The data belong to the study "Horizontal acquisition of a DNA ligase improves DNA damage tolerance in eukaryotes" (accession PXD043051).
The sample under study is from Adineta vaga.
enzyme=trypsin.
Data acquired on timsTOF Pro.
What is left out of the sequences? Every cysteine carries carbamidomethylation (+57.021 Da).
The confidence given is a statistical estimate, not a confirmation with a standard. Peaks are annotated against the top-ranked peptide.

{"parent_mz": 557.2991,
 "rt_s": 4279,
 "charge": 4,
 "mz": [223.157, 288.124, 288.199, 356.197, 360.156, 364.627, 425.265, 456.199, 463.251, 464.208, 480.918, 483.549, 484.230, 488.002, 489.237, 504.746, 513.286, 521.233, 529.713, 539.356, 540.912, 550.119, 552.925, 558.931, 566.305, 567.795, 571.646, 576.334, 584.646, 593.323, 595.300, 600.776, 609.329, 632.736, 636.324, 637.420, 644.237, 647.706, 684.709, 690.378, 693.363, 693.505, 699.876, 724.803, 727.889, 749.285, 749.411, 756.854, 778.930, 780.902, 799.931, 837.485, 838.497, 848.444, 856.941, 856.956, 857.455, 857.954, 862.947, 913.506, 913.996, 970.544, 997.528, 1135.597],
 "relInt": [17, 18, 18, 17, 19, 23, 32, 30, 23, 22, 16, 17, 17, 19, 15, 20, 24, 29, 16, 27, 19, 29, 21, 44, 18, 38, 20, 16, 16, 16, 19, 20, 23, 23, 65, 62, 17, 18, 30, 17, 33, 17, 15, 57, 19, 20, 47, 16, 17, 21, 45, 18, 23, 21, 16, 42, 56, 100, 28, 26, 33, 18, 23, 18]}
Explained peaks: y2 = 288.199, y3 = 425.265, y5 = 637.420, y7 = 837.485, y8 = 997.528, y9++ = 567.795, y10++ = 636.324, y12++ = 749.411, y13++ = 799.931, y14++ = 856.956, y14+++ = 571.646, y15++ = 913.506, y15+++ = 609.329, b3 = 288.124, y14-NH3++ = 848.444, y14++ iso1 = 857.455, y14++ iso2 = 857.954
Plausible peptides: {"TGELINTLLHHCEAVLHLR": "50%", "TGELLNTLLHHCEAVLHLR": "50%"}
I/L variants: identical fragment masses.
Measured neutral mass: 2225.167 Da